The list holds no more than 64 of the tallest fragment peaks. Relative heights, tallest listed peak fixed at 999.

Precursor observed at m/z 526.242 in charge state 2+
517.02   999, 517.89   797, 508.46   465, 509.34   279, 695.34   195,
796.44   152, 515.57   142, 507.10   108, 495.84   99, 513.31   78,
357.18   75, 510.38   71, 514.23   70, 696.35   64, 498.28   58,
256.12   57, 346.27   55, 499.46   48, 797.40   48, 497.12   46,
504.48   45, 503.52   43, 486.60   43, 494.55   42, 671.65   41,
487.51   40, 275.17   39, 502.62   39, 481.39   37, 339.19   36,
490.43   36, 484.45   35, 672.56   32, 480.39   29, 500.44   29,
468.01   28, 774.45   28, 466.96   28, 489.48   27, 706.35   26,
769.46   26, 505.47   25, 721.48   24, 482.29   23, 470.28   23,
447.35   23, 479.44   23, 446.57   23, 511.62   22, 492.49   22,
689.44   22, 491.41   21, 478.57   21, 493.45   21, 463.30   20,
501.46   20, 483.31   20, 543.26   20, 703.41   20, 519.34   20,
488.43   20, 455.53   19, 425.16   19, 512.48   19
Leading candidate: (+26)-DNTWYAGAK (prob. 80%)
Peaks accounted for: b2 at 256.12 | y3 at 275.17 | b3-H2O at 339.19 | y4 at 346.27 | b3 at 357.18 | y5 at 509.34 | y5 isotope at 510.38 | prec-H2O(2+) at 517.02 | b4 at 543.26 | y6 at 695.34 | y6 isotope at 696.35 | b5 at 706.35 | y7 at 796.44 | y7 isotope at 797.40

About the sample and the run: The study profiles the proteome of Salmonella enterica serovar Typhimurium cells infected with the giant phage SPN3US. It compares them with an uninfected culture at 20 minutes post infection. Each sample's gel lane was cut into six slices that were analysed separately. The protease here was trypsin. Analysis was carried out on LTQ Orbitrap Velos. Fragments were measured at unit resolution, so match them within 0.5 m/z.